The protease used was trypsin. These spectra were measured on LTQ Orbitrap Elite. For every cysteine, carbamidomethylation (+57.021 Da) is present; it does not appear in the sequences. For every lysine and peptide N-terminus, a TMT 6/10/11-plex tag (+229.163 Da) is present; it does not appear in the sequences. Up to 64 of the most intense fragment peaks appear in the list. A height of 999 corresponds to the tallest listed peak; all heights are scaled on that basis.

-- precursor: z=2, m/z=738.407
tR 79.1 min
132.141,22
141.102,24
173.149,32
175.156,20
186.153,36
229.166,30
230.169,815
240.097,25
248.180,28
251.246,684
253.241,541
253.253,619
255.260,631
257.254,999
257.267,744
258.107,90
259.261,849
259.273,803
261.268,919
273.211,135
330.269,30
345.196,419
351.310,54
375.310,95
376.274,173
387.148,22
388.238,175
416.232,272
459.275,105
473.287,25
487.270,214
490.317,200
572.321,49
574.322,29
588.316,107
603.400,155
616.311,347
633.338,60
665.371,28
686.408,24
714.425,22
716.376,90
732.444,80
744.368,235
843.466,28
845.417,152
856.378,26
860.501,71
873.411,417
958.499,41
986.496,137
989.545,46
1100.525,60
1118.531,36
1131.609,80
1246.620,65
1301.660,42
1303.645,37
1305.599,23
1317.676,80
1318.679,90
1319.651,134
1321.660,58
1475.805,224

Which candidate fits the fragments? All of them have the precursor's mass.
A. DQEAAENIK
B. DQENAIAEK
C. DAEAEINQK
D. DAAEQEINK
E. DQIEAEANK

Result: D, DAAEQEINK. b and y ion matches: 8 for A, 4 for B, 7 for C, 14 for D and 6 for E.

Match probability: 0.99
Ion assignments: [(230.169, "cleaved tag"), (345.196, "b1"), (376.274, "y1"), (387.148, "int EQE"), (388.238, "a2"), (416.232, "b2"), (459.275, "a3"), (473.287, "y2-NH3"), (487.270, "b3"), (490.317, "y2"), (588.316, "a4"), (603.400, "y3"), (616.311, "b4"), (714.425, "y4-H2O"), (716.376, "a5"), (732.444, "y4"), (744.368, "b5"), (843.466, "y5-NH3"), (845.417, "a6"), (856.378, "b6-NH3"), (860.501, "y5"), (873.411, "b6"), (958.499, "a7"), (986.496, "b7"), (989.545, "y6"), (1131.609, "y8"), (1475.805, "precursor")]